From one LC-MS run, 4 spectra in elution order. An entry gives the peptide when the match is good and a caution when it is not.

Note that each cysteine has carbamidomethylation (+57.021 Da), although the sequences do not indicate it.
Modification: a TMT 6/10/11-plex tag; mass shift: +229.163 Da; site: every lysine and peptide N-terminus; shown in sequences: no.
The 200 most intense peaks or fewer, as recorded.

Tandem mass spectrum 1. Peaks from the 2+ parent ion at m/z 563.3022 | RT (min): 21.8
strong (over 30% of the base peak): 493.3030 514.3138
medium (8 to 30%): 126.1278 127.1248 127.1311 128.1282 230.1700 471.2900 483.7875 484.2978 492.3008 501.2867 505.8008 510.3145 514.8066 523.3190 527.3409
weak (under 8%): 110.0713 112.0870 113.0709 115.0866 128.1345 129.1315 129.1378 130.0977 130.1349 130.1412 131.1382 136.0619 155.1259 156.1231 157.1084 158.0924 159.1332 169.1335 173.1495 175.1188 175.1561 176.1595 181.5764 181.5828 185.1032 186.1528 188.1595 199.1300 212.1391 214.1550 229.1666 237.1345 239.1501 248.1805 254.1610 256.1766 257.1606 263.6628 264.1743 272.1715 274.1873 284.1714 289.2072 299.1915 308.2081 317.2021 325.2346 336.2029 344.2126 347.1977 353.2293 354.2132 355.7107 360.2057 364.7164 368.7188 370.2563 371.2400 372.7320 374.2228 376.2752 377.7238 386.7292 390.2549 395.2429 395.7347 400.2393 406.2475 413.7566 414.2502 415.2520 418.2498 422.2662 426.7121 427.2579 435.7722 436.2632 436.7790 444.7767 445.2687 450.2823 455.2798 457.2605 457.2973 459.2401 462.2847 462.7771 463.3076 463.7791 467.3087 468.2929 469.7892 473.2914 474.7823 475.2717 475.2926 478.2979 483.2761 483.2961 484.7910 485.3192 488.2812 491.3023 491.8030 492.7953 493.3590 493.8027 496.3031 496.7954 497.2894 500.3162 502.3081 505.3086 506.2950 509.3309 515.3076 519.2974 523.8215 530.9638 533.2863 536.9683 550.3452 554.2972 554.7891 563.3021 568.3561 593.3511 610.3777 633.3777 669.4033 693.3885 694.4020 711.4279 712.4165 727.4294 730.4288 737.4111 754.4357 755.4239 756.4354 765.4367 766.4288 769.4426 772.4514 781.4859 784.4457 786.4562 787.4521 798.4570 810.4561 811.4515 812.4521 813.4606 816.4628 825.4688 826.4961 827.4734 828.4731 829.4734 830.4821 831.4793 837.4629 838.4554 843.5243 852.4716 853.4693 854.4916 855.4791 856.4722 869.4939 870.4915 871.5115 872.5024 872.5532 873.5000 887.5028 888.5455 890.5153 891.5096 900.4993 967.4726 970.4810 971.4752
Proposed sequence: STT(+79.97)PRVR
How sure: secure, 98%
Mods: phosphorylation on T3 | Formula: C41[13C]4H82N14[15N]O16P | Share of listed intensity explained: 36% | Protein match: Early transcribed membrane protein 10.2 (PF3D7_1033200, Q8IJ76)
Identified fragments:
112.09 → imm R-NH3
126.13 → tag reporter
127.12 → tag reporter
127.13 → tag reporter
128.13 → tag reporter
128.13 → tag reporter
129.13 → tag reporter
129.14 → tag reporter
130.13 → tag reporter
130.14 → tag reporter
131.14 → tag reporter
157.11 → y1-H2O
158.09 → y1-NH3
175.12 → y1
230.17 → tag ion
256.18 → y2-H2O
257.16 → y2-NH3
264.17 → y4^2
274.19 → y2
289.21 → a1
317.20 → b1
353.23 → int. PRV
377.72 → b5-H3PO4^2
390.25 → a2
400.24 → b2-H2O
418.25 → b2
426.71 → b5^2
427.26 → b6-H3PO4^2
501.29 → b3-H3PO4
509.33 → y4-H2O
510.31 → y4-NH3
514.31 → precursor-H3PO4^2
527.34 → y4
554.30 → precursor-H2O^2
554.79 → precursor-NH3^2
563.30 → precursor^2
610.38 → y5-H3PO4
711.43 → y6-H3PO4
754.44 → b5-H3PO4

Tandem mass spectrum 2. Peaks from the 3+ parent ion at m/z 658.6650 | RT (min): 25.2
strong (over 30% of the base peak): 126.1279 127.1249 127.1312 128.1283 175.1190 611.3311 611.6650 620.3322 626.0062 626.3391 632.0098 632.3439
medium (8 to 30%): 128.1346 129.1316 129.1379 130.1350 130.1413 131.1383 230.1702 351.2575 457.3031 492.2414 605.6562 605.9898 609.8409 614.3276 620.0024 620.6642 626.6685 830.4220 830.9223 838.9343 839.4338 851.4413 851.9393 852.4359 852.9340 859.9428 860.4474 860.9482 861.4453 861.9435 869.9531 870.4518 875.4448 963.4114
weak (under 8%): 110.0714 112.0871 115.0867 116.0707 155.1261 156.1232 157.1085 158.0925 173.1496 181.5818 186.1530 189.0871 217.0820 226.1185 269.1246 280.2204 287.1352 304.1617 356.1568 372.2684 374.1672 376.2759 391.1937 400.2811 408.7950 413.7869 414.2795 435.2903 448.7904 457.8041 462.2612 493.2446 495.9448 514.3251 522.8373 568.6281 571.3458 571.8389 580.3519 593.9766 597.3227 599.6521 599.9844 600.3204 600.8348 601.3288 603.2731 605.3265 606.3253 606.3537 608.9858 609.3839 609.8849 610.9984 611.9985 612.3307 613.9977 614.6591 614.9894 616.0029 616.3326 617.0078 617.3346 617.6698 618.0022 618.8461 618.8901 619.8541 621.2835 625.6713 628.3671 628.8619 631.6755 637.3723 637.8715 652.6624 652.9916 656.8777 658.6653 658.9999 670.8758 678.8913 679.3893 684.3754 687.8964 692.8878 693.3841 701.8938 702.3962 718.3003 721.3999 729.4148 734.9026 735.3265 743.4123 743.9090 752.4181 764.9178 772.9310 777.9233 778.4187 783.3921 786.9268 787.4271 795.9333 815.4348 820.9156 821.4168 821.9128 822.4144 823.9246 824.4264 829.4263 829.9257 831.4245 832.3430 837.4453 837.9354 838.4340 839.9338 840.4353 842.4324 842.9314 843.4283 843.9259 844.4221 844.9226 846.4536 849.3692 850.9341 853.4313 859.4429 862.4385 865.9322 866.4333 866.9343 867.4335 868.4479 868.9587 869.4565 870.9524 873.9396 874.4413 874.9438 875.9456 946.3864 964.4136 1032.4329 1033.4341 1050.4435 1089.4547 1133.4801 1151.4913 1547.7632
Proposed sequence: KRTS(+79.97)NNNETSER
How sure: uncertain, 50%
Could also be: KRT(+79.97)SNNNETSER (uncertain, 45%)
Protein match: Uncharacterized protein (PF3D7_1122500, Q8IIE1)
Identified fragments for the first candidate:
112.09 → imm R-NH3
126.13 → tag reporter
127.12 → tag reporter
127.13 → tag reporter
128.13 → tag reporter
128.13 → tag reporter
129.13 → tag reporter
129.14 → tag reporter
130.14 → tag reporter
130.14 → tag reporter
131.14 → tag reporter
157.11 → y1-H2O
158.09 → y1-NH3
175.12 → y1
189.09 → int. TS
217.08 → int. SE
230.17 → tag ion
287.14 → y2-NH3
304.16 → y2
372.27 → b2^2
374.17 → y3-NH3
391.19 → y3
413.79 → b3-H2O^2
414.28 → b3-NH3^2
457.30 → b4-H3PO4^2
457.80 → b4-H3PO4^2+i
492.24 → y4
493.24 → y4+i
514.33 → b5-H3PO4^2
571.35 → b6-H3PO4^2
603.27 → y5-H2O
611.33 → b6-H2O^2
620.33 → b6^2
621.28 → y5
626.01 → precursor-H3PO4^3
626.34 → precursor-H3PO4^3+i
626.67 → precursor-H3PO4^3+2i
628.37 → b7-H3PO4^2
652.66 → precursor-H2O^3
652.99 → precursor-NH3^3
658.67 → precursor^3
659.00 → precursor^3+i
692.89 → b8-H3PO4^2
693.38 → b8-H3PO4^2+i
718.30 → y6-NH3
735.33 → y6
743.41 → b9-H3PO4^2
743.91 → b9-H3PO4^2+i
783.39 → b9-H2O^2
786.93 → b10-H3PO4^2
787.43 → b10-H3PO4^2+i
832.34 → y7-NH3
849.37 → y7
851.44 → b11-H3PO4^2
851.94 → b11-H3PO4^2+i
852.44 → b11-H3PO4^2+2i
852.93 → b11-H3PO4^2+3i
946.39 → y8-NH3
963.41 → y8
964.41 → y8+i
1032.43 → y9-H3PO4
1033.43 → y9-H3PO4+i
1133.48 → y10-H3PO4

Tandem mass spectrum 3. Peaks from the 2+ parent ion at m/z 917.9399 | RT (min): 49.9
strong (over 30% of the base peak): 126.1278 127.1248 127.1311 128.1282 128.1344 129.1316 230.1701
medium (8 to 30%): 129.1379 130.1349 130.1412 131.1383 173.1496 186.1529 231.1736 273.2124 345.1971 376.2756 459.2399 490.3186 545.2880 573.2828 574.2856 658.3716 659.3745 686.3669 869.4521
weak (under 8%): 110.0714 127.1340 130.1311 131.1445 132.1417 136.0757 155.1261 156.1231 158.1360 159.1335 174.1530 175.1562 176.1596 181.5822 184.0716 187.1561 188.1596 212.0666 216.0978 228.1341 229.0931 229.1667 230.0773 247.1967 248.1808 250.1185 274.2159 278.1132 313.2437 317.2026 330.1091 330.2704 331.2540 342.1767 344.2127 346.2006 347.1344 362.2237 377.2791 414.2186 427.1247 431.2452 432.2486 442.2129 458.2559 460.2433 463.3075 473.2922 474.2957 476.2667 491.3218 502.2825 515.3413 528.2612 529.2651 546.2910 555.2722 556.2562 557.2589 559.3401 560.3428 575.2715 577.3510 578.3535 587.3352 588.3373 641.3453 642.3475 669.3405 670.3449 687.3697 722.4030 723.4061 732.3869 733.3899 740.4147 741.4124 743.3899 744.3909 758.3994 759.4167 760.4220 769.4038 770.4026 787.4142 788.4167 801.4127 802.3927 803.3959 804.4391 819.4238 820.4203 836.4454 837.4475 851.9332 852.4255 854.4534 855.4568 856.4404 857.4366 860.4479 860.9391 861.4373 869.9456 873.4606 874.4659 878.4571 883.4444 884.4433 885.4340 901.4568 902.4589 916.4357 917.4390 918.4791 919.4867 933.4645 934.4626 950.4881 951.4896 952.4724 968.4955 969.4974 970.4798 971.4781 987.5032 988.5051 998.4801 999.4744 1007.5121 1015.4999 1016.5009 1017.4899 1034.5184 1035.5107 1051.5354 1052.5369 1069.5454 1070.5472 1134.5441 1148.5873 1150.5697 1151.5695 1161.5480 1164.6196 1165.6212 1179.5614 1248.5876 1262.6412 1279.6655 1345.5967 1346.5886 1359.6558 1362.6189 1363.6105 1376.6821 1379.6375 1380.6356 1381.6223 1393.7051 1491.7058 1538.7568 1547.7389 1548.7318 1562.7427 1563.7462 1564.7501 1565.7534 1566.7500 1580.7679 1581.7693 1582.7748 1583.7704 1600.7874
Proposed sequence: DNNLTNNYS(+79.97)NK
How sure: secure, 99%
Mods: phosphorylation on S9 | Formula: C68[13C]8H122N19[15N]2O29P | Share of listed intensity explained: 77% | Protein match: Btz domain-containing protein (PF3D7_1415400, Q8ILU2)
Identified fragments:
126.13 → tag reporter
127.12 → tag reporter
127.13 → tag reporter
127.13 → tag reporter
128.13 → tag reporter
128.13 → tag reporter
129.13 → tag reporter
129.14 → tag reporter
130.13 → tag reporter
130.13 → tag reporter
130.14 → tag reporter
131.14 → tag reporter
131.14 → tag reporter
132.14 → tag reporter+i
136.08 → imm Y
230.17 → tag ion
231.17 → tag ion+i
317.20 → a1
342.18 → int. NNL
345.20 → b1
346.20 → b1+i
376.28 → y1
377.28 → y1+i
431.25 → a2
432.25 → a2+i
442.21 → b2-NH3
459.24 → b2
460.24 → b2+i
473.29 → y2-NH3
474.30 → y2-NH3+i
490.32 → y2
491.32 → y2+i
545.29 → a3
546.29 → a3+i
555.27 → b3-H2O
556.26 → b3-NH3
557.26 → b3-NH3+i
559.34 → y3-H3PO4
560.34 → y3-H3PO4+i
573.28 → b3
574.29 → b3+i
658.37 → a4
659.37 → a4+i
669.34 → b4-NH3
686.37 → b4
687.37 → b4+i
722.40 → y4-H3PO4
723.41 → y4-H3PO4+i
759.42 → a5
760.42 → a5+i
769.40 → b5-H2O
770.40 → b5-H2O+i
787.41 → b5
788.42 → b5+i
836.45 → y5-H3PO4
873.46 → a6
883.44 → b6-H2O
901.46 → b6
950.49 → y6-H3PO4
987.50 → a7
998.48 → b7-NH3
1015.50 → b7
1016.50 → b7+i
1051.54 → y7-H3PO4
1164.62 → y8-H3PO4

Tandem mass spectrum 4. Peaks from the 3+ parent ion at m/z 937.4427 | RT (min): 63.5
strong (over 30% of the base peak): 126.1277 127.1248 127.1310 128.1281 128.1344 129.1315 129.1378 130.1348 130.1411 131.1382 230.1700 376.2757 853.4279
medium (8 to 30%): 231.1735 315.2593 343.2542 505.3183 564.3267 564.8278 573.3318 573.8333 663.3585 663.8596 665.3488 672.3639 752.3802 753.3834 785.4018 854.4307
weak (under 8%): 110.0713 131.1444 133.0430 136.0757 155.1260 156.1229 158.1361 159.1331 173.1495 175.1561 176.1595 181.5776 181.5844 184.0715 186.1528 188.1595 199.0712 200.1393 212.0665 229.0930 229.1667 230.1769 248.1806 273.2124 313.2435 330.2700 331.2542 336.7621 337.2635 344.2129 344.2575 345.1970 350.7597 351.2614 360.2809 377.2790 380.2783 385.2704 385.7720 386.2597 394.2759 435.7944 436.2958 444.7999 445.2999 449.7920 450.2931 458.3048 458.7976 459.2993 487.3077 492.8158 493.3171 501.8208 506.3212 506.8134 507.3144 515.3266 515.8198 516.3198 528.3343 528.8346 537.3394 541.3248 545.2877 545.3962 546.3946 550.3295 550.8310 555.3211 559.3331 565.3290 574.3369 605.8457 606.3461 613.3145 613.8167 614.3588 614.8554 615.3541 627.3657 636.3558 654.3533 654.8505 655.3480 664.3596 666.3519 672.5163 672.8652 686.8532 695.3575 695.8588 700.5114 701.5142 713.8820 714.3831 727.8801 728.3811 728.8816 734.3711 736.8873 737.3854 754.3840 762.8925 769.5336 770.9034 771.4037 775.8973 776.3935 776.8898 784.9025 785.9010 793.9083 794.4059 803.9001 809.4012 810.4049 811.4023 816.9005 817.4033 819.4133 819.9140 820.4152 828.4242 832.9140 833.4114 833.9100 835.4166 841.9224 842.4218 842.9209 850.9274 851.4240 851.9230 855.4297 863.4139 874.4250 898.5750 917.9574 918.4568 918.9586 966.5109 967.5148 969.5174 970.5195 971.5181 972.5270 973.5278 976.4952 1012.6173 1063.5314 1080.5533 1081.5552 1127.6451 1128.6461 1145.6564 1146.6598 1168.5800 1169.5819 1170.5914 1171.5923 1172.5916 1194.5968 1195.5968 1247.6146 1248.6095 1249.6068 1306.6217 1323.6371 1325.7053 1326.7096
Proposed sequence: LKS(+79.97)ENDM(+15.99)DENNITSCEK
How sure: secure, 99%
Mods: phosphorylation on S3 and oxidation on M7 | Formula: C103[13C]12H192N26[15N]3O45PS2 | Share of listed intensity explained: 70% | Protein match: PUB domain-containing protein, putative (PF3D7_0931400, C0H579)
Identified fragments:
126.13 → tag reporter
127.12 → tag reporter
127.13 → tag reporter
128.13 → tag reporter
128.13 → tag reporter
129.13 → tag reporter
129.14 → tag reporter
130.13 → tag reporter
130.14 → tag reporter
131.14 → tag reporter
131.14 → tag reporter
133.04 → imm C(cam)
230.17 → tag ion
231.17 → tag ion+i
315.26 → a1
343.25 → b1
344.26 → b1+i
350.76 → b2^2
351.26 → b2^2+i
376.28 → y1
377.28 → y1+i
385.27 → b3-H3PO4^2
385.77 → b3-H3PO4^2+i
449.79 → b4-H3PO4^2
450.29 → b4-H3PO4^2+i
487.31 → y2-H2O
505.32 → y2
506.32 → y2+i
506.81 → b5-H3PO4^2
507.31 → b5-H3PO4^2+i
564.33 → b6-H3PO4^2
564.83 → b6-H3PO4^2+i
565.33 → b6-H3PO4^2+2i
613.31 → b6^2
613.82 → b6^2+i
665.35 → y3
666.35 → y3+i
672.52 → a2
695.36 → b8-H3PO4^2
695.86 → b8-H3PO4^2+i
700.51 → b2
701.51 → b2+i
734.37 → y4-H2O
752.38 → y4
753.38 → y4+i
754.38 → y4+2i
769.53 → b3-H3PO4
816.90 → b10-H3PO4^2
817.40 → b10-H3PO4^2+i
835.42 → y5-H2O
853.43 → y5
854.43 → y5+i
855.43 → y5+2i
898.58 → b4-H3PO4
966.51 → y6
967.51 → y6+i
1012.62 → b5-H3PO4
1063.53 → y7-NH3
1080.55 → y7
1081.56 → y7+i
1127.65 → b6-H3PO4
1128.65 → b6-H3PO4+i
1194.60 → y8
1195.60 → y8+i
1306.62 → y9-NH3
1323.64 → y9

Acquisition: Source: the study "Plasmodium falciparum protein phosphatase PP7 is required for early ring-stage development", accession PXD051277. Taxonomy: Plasmodium falciparum 3D7. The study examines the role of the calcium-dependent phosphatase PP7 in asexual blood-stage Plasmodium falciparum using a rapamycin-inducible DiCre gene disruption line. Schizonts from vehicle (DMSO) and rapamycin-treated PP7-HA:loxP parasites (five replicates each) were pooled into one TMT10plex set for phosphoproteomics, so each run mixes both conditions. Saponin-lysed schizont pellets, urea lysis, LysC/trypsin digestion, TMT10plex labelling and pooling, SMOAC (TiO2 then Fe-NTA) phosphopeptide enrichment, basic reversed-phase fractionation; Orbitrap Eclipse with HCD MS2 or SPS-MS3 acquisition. Recorded for this sample: strain: 3D7 DiCre PP7-HA:loxP; material: schizonts (saponin-lysed parasite pellet); medium: RPMI 1640 with Albumax II in human erythrocytes; extract: SMOAC phosphopeptide enrichment, basic reversed-phase fractionation; tmt channels: vehicle (DMSO) vs rapamycin-induced PP7 disruption, 5 each; fraction: fraction 4. The protein sample was treated with trypsin for digestion. Instrument used: Orbitrap Eclipse. Fragmentation used: HCD.